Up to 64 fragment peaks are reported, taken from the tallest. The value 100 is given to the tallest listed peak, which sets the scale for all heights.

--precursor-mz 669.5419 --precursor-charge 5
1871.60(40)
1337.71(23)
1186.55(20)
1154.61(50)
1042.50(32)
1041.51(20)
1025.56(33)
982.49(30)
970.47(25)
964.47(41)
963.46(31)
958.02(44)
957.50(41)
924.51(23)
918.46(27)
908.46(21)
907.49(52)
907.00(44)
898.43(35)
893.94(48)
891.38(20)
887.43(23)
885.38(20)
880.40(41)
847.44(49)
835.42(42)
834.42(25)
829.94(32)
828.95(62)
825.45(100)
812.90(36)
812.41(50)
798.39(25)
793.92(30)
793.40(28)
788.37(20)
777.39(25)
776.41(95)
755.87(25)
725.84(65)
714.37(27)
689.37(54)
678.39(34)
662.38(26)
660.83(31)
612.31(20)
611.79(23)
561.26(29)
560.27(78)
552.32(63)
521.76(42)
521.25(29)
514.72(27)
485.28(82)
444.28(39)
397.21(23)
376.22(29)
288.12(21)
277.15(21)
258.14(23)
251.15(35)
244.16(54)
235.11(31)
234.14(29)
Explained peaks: y4 444.28 | y6 +PH 678.39 | y10++ 552.32 | y12 +PH 1337.71 | y15++ +AFT 828.95 | y17++ +GV 907.00 | y18++ +T 957.50 | b3 +SEA 288.12 | b7 788.37 | b8 +V 887.43 | b11 +PSD 1186.55 | b16-H2O++ 835.42
Candidates: {"SEATWGRVPSDPFTGVAFTPHSQPLPHPSLK": "90%"}
Modified residues: none; Share of listed intensity explained: 18%; Backbone bonds with an ion: 11 of 30; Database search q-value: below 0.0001; Species: Homo sapiens; Neutral mass: 3342.673 Da

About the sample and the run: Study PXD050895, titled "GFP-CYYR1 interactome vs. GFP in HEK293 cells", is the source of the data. Source organism: Homo sapiens. The sample: strain: HEK293; material: cell lysate; extract: GFP-Trap affinity pull-down. Proteolytic enzyme: trypsin. The mass spectrometer used was Q Exactive HF-X, with HCD as the fragmentation method.